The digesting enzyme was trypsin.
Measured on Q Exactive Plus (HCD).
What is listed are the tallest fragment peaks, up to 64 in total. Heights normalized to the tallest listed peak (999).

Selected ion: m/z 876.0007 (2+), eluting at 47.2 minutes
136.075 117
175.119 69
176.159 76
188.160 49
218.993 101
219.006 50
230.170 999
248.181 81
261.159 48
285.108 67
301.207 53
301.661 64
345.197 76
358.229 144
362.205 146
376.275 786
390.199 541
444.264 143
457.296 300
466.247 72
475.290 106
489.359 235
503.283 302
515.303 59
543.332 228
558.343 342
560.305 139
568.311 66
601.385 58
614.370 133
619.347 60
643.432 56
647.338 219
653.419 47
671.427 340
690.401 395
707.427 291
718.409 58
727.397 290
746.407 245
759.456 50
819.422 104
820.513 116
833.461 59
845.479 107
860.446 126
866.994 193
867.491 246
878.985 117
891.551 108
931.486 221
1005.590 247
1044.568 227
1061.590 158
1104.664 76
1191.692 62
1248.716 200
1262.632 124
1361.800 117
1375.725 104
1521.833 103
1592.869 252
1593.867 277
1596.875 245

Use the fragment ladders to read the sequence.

The uncharged mass of the precursor at m/z 876.0007 (2+) is 1749.987 Da.

y series from the C-terminal end, starting value H2O + H+ (19.018):
y1 376.275: +357.257 = K(+229.16)
y2 489.359: +113.084 = L/I
y? 707.427: +218.068 = possibly A + M(+15.99), or M + S
y? 820.513: +113.086 = L/I
y? 891.551: +71.038 = A
y? 1005.590: +114.039 = N
y? 1104.664: +99.074 = V
y? 1191.692: +87.028 = S
y? 1248.716: +57.024 = G
y? 1361.800: +113.084 = L/I
From: last y ion; to: whole peptide (MH+); difference: 389.19 = C(+57.02) with the terminal +229.16

b series, read from the N-terminus, beginning at a proton (1.007):
b1 390.199: +389.192 = C(+57.02) with the terminal +229.16
b2 503.283: +113.084 = L/I
b3 560.305: +57.022 = G
b4 647.338: +87.033 = S
b5 746.407: +99.069 = V
b6 860.446: +114.039 = N
b7 931.486: +71.040 = A
b8 1044.568: +113.082 = L/I
b? 1262.632: +218.064 = possibly A + M(+15.99), or M + S
b? 1375.725: +113.093 = L/I
Last b ion to MH+ minus water: 357.26 = K(+229.16)

These steps get as far as (tmt)-C(cam)LGSVNAL<218.064>LK(tmt), leaving the gaps open. L stands for leucine or isoleucine, which have the same mass.

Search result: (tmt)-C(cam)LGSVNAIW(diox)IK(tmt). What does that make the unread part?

218.064 = W(diox) (calculated 218.069)
Peptide mass: 1749.985 Da (calculated).

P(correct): 90%
Fragment ions:
376.28 y1+
489.36 y2+
707.43 y3+
820.51 y4+
891.55 y5+
1005.59 y6+
1104.66 y7+
1191.69 y8+
1248.72 y9+
1361.80 y10+
390.20 b1+
503.28 b2+
560.31 b3+
647.34 b4+
746.41 b5+
860.45 b6+
931.49 b7+
1044.57 b8+
1262.63 b9+
1375.73 b10+
690.40 y3-NH3+
362.21 a1+
475.29 a2+
718.41 a5+
866.99 precursor-H2O++
867.49 precursor-NH3++
230.17 tag ion